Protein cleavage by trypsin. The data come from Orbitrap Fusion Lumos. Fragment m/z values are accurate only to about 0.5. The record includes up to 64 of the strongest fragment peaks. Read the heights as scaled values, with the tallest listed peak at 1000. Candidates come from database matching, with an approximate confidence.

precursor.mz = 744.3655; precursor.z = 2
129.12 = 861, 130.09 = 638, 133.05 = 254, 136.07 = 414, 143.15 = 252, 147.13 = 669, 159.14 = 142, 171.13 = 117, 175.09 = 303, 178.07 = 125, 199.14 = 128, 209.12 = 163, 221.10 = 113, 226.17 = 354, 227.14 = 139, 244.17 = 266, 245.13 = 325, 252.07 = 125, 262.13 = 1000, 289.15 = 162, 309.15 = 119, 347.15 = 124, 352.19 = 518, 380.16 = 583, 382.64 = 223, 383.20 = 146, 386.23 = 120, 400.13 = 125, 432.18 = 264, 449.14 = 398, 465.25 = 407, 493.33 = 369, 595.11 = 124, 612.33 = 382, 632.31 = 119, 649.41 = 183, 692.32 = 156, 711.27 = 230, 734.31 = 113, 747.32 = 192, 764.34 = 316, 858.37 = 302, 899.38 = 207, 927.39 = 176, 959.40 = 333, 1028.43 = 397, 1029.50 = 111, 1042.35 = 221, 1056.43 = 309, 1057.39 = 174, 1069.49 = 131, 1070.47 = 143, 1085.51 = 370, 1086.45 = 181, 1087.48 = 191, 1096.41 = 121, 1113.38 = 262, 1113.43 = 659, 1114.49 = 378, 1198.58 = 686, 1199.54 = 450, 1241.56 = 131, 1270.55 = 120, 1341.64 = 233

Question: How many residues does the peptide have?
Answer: 13 residues long.

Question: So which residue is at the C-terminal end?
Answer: Lysine (K)

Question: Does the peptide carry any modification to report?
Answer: None.

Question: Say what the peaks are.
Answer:
y1 147.13
y2 262.13
y10 1096.41
b5 612.33
b8 899.38
b10 1113.43
b12 1341.64
y1-H2O 129.12
y2-H2O 244.17
immonium Y 136.07
b10 isotope 1114.49

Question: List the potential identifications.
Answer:
- EYVYGDTATLLDK - 0.95

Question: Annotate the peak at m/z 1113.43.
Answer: m/z 1113.43 is b10: the first 10 residues (EYVYGDTATL), charge 1+.

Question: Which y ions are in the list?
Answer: y1, y2 and y10.

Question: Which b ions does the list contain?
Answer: b5, b8, b10 and b12.

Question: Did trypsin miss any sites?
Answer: There are none.